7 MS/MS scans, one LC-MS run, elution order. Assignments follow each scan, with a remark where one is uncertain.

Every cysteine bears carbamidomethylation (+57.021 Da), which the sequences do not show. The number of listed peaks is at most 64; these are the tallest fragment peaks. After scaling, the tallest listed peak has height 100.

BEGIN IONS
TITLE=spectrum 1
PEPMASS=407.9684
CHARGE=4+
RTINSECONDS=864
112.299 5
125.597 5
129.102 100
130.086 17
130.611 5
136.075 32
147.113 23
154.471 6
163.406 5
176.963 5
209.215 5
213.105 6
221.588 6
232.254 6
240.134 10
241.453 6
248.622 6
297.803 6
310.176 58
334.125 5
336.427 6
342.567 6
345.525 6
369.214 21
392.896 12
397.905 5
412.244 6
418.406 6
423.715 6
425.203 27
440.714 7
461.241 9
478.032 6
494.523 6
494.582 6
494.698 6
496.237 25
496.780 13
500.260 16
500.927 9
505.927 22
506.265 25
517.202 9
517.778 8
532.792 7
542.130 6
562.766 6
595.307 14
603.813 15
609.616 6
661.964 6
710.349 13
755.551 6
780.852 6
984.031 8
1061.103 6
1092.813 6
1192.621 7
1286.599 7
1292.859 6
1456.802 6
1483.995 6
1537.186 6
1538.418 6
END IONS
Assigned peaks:
147.113	y1
310.176	y2
425.203	y3
213.105	y3^2
496.237	y4
248.622	y4^2
595.307	y5
505.927	y12^3
517.778	b8^2
345.525	b8^3
129.102	y1-18
130.086	y1-17
136.075	immonium Y
506.265	y12^3 M+1
Candidate: LKEKYEKDVADYK
Estimated probability: 0.99
Theoretical neutral mass: 1627.8457 Da | Organism: Homo sapiens

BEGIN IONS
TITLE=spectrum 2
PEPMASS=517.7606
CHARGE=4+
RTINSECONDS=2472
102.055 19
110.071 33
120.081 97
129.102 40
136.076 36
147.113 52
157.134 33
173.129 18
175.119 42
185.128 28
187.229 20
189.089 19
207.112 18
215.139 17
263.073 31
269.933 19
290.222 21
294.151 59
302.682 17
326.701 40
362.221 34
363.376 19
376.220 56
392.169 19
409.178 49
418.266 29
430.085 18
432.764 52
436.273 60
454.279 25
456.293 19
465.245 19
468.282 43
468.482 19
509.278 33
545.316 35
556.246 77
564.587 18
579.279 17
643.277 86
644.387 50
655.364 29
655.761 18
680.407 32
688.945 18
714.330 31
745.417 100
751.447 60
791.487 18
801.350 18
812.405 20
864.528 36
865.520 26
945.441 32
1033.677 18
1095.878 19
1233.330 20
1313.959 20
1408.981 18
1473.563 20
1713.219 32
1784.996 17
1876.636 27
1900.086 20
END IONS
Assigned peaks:
147.113	y1
294.151	y2
409.178	y3
556.246	y4
643.277	y5
714.330	y6
801.350	y7
436.273	b4
376.220	b7^2
864.528	b8
432.764	b8^2
468.282	b9^2
129.102	y1-18
579.279	y5-64
392.169	y7-18^2
418.266	b4-18
110.071	immonium H
120.081	immonium F
Candidate: KHGIPFALATSSGSASFDM[Oxidation]K
Estimated probability: 0.99
Theoretical neutral mass: 2067.0095 Da | Organism: Homo sapiens

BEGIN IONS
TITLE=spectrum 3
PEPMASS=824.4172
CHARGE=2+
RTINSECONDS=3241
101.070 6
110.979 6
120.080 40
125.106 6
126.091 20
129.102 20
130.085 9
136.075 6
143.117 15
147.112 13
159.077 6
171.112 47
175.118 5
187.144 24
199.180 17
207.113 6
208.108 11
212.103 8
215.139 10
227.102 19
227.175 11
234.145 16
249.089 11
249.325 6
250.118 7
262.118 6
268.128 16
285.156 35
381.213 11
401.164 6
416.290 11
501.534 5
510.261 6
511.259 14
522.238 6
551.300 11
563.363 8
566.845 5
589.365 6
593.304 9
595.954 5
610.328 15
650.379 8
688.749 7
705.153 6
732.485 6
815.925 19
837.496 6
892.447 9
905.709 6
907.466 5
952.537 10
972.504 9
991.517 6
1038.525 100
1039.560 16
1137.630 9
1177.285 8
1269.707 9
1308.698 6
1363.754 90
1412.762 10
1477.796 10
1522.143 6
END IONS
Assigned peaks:
147.112	y1
234.145	y2
381.213	y3
510.261	y4
1038.525	y9
171.112	b1
285.156	b2
511.259	b4
610.328	b5
129.102	y1-18
130.085	y1-17
268.128	b2-17
143.117	a1
212.103	int. NP
227.102	int. PE
262.118	int. NF
120.080	immonium F
Candidate: [Acetyl]-KNPEVPVNFAEFSK
Estimated probability: 0.98
Theoretical neutral mass: 1646.8304 Da | Organism: Homo sapiens

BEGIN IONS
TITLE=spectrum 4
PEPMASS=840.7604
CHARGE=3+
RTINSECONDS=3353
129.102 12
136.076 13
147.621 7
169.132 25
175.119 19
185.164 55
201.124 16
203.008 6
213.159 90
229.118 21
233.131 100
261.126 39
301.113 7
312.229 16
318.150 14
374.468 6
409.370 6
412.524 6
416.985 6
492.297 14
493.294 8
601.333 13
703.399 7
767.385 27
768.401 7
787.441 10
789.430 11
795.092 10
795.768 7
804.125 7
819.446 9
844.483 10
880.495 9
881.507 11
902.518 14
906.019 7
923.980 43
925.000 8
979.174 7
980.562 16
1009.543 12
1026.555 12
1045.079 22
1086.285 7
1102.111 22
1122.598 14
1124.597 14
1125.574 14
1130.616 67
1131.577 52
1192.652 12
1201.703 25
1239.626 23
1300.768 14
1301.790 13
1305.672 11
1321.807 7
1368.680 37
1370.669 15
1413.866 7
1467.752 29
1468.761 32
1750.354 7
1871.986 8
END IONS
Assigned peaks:
175.119	y1
601.333	y10^2
923.980	y15^2
261.126	b2
318.150	b3
233.131	a2
Candidate: M[Oxidation]LGNEICLCIVGNKIDLEKER
Estimated probability: 0.90
Theoretical neutral mass: 2519.2546 Da | Organism: Homo sapiens

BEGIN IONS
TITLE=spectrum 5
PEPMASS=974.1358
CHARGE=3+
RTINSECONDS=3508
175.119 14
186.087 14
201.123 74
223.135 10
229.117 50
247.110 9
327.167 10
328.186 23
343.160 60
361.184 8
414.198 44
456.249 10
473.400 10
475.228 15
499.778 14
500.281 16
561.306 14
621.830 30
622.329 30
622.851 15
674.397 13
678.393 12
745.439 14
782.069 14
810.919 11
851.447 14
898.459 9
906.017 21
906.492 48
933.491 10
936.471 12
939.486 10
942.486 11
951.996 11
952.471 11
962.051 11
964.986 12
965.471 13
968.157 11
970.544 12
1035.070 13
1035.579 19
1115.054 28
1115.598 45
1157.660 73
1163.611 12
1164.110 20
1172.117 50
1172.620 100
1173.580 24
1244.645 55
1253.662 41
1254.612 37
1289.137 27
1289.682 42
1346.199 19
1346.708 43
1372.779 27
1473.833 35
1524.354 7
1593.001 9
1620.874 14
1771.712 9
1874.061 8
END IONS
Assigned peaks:
175.119	y1
223.135	y3^2
499.778	y8^2
621.830	y10^2
1115.054	y18^2
1289.137	y21^2
229.117	b2
343.160	b3
414.198	b4
201.123	a2
500.281	y8^2 M+1
622.329	y10^2 M+1
Candidate: DINAYNCEEPTEKLPFPIIDDRNR as its M+1 isotope
Estimated probability: 0.90
Theoretical neutral mass: 2918.3869 Da | Organism: Homo sapiens

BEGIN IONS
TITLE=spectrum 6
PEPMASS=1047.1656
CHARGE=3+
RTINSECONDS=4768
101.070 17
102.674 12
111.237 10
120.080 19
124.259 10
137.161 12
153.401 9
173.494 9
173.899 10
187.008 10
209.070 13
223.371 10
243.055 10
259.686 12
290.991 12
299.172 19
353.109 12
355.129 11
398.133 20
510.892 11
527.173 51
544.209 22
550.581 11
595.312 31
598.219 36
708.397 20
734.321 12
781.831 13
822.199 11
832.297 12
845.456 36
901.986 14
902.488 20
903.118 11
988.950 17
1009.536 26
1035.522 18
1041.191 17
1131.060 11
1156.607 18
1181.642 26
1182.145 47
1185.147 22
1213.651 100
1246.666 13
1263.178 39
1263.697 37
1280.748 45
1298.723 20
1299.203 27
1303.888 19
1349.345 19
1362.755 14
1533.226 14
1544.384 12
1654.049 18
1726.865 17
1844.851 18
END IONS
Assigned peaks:
845.456	y6
544.209	b5
398.133	b4-17
527.173	b5-17
598.219	b6-17
101.070	a1
120.080	immonium F
Candidate: QDGNEAVGGFFSQIGQLYM[Oxidation]VHHLWAYR
Estimated probability: 0.60

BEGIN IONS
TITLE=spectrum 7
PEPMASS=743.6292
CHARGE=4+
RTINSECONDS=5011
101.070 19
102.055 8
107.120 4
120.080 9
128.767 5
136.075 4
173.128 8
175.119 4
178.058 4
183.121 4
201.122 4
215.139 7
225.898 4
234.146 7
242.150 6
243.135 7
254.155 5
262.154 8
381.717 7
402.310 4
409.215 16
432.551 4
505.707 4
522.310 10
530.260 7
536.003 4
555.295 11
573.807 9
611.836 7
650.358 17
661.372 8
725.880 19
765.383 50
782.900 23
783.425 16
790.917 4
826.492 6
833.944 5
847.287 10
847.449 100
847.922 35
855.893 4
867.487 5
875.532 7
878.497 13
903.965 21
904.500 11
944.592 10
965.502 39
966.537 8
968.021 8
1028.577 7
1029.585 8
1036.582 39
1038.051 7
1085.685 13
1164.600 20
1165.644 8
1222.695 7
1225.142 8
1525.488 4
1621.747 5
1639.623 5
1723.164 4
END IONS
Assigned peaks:
175.119	y1
262.154	y2
409.215	y3
522.310	y4
650.358	y5
765.383	y6
965.502	y8
1164.600	y10
243.135	b2
611.836	b11^2
661.372	b12^2
725.880	b13^2
782.900	b14^2
903.965	b16^2
573.807	y10-18^2
215.139	a2
101.070	immonium Q
102.055	immonium E
120.080	immonium F
Candidate: LETADKQSVHIVENEIQASIDQIFSR as its M+1 isotope
Estimated probability: 0.65
Not ruled out: LETADKQSVHIVEN[Deamidated]EIQASIDQIFSR (confidence 0.20); LETADKQSVHIVENEIQ[Deamidated]ASIDQIFSR (confidence 0.05)
Organism: Homo sapiens

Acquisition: organism=Homo sapiens. Proteolysis was carried out with trypsin. Acquired with HCD fragmentation.